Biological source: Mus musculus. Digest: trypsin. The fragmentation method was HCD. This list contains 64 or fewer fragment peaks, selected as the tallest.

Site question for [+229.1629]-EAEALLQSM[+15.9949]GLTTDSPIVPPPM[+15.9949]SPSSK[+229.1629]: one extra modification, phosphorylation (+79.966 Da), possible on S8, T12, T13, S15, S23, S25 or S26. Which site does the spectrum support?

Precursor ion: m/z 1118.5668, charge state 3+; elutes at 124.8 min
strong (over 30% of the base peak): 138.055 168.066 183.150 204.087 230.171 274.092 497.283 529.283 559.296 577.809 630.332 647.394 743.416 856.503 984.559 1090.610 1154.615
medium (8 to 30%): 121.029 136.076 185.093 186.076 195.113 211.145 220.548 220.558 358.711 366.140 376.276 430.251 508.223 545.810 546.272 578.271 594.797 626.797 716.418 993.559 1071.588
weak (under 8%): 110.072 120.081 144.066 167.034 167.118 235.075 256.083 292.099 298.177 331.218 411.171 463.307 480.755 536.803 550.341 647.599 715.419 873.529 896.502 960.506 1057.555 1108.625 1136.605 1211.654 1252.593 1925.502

The ions y3 at 550.341 and y4 at 647.394 fit S23 and not S25. Checked against y2 at 463.307, y3 at 550.341 and y4 at 647.394: S23 fits, no fit for S26. y8 2+ at 578.271, y9 2+ at 626.797 and y9 at 1252.593 will fit S23 but will not fit S15. The modification is assigned to S23: [+229.1629]-EAEALLQSM[+15.9949]GLTTDSPIVPPPM[+15.9949]S[+79.9663]PSSK[+229.1629].

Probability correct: 99%
Fragment ions: {"internal PP-CO": 167.118, "internal PI-CO": 183.150, "internal SP": 185.093, "internal PP": 195.113, "internal PI": 211.145, "whole tag": 230.171, "internal SM[+15.9949]": 235.075, "internal SM[+15.9949]G": 292.099, "internal SPI": 298.177, "a1": 331.218, "y5-H3PO4 2+": 358.711, "y1": 376.276, "b2": 430.251, "y2": 463.307, "y7-H3PO4 2+": 480.755, "y8-H3PO4 2+": 529.283, "y8-CH4SO 2+": 546.272, "y3": 550.341, "b3": 559.296, "y9-H3PO4 2+": 577.809, "y8 2+": 578.271, "y9-CH4SO 2+": 594.797, "y9 2+": 626.797, "b4": 630.332, "y4": 647.394, "a5": 715.419, "y5-H3PO4": 716.418, "b5": 743.416, "b6": 856.503, "y7-H3PO4": 960.506, "b7": 984.559, "y8-H3PO4": 1057.555, "b8": 1071.588, "y9-H3PO4": 1154.615, "b10-CH4SO": 1211.654, "y9": 1252.593}